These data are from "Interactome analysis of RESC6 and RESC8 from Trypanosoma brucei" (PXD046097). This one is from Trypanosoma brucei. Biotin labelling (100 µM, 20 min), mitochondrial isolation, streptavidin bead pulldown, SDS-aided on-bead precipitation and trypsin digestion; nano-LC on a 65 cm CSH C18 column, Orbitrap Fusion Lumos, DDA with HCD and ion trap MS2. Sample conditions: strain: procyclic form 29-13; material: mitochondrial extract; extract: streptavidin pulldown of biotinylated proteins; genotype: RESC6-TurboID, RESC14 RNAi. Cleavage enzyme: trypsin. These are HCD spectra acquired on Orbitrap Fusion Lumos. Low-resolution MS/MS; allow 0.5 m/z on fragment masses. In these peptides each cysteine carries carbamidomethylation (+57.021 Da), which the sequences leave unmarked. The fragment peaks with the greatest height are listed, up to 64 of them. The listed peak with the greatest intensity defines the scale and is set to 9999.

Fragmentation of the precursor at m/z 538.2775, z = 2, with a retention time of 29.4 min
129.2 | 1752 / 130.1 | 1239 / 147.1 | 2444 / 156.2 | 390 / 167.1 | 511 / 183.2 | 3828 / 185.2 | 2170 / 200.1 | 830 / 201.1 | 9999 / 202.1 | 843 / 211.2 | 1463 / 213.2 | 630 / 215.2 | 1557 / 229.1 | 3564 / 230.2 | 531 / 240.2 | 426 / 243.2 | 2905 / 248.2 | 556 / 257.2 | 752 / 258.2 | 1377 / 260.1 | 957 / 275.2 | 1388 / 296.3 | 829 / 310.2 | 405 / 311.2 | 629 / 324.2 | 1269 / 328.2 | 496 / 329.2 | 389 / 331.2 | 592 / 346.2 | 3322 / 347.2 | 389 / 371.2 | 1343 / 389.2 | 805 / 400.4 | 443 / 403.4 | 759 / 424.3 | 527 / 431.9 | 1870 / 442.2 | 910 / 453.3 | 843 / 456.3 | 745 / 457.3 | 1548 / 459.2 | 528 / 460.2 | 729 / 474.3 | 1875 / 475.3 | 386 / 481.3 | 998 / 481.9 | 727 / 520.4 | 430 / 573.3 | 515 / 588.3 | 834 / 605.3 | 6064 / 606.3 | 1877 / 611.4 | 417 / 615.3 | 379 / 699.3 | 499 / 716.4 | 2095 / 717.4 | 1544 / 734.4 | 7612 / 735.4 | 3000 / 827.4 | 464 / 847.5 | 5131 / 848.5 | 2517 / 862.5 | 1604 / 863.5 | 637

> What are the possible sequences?
EVIEMQAQK (0.99)

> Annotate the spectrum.
y1 147.1, a2 201.1, b2-H2O 211.2, b2 229.1, y2-H2O 257.2, y2-NH3 258.2, y2 275.2, b3-H2O 324.2, y3-H2O 328.2, y3 346.2, y7^2+ 424.3, b4-H2O 453.3, y4-H2O 456.3, y4-NH3 457.3, y4 474.3, y4 isotope 475.3, y5-NH3 588.3, y5 605.3, y5 isotope 606.3, y6-H2O 716.4, y6 734.4, y6 isotope 735.4, y7 847.5, y7 isotope 848.5

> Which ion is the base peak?
The identity of the m/z 201.1 peak is a2: the first 2 residues (EV), charge 1+, minus CO.

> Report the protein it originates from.
RNA-editing substrate-binding complex 6 protein domain-containing protein (Tb05.26K5.120, Q57ZX7), residues 164 to 172.

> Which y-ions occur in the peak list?
y1, y2, y3, y4, y5, y6 and y7.

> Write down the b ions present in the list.
b2.